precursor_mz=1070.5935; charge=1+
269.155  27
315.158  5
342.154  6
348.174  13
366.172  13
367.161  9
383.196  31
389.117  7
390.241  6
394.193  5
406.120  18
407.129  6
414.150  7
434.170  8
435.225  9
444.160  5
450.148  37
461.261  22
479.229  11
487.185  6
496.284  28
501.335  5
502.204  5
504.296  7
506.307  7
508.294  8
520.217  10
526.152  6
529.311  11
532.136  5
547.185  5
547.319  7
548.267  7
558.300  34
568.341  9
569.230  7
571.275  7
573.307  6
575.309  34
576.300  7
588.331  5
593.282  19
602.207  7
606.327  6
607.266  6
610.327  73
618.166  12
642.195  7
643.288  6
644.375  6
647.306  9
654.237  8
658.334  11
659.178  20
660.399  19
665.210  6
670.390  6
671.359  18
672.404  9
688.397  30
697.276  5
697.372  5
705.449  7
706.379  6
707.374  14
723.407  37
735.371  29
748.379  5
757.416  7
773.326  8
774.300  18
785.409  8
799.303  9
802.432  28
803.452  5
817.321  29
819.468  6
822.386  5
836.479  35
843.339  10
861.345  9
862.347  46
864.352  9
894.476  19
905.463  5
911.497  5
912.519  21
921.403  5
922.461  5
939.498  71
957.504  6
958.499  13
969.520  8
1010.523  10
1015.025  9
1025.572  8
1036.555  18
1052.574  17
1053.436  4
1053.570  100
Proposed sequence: AYLLNLNHL - secure, 99%
Modified residues: none
Molecular formula: C50H79N13O13
Precursor mass error: -5.4 ppm
Intensity explained: 49%
Cleavages seen: 7 of 8
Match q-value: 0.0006
Protein match: Translocating chain-associated membrane protein 1 (TRAM1, Q15629)
Position in protein: 210-218
Protein's organism: Homo sapiens
Identified fragments: [(269.155, "y2"), (383.196, "y3"), (496.284, "y4"), (610.327, "y5"), (723.407, "y6"), (836.479, "y7"), (348.174, "b3"), (461.261, "b4"), (575.309, "b5"), (688.397, "b6"), (802.432, "b7"), (939.498, "b8"), (593.282, "y5-NH3"), (706.379, "y6-NH3"), (819.468, "y7-NH3"), (558.300, "b5-NH3"), (670.390, "b6-H2O"), (671.359, "b6-NH3"), (785.409, "b7-NH3"), (922.461, "b8-NH3"), (547.319, "a5"), (660.399, "a6"), (911.497, "a8"), (1052.574, "precursor-H2O"), (1053.570, "precursor-NH3"), (479.229, "internal NLNH")]

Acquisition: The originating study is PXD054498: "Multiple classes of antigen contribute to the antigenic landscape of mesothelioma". The sample analysed here came from Homo sapiens. Recorded for this sample: material: pleural effusion cells; clinical group: epithelioid malignant pleural mesothelioma; extract: HLA class I peptides (W6/32 immunoprecipitation). No protease was added before measurement. Tandem mass spectra were obtained on Bruker Daltonics timsTOF series.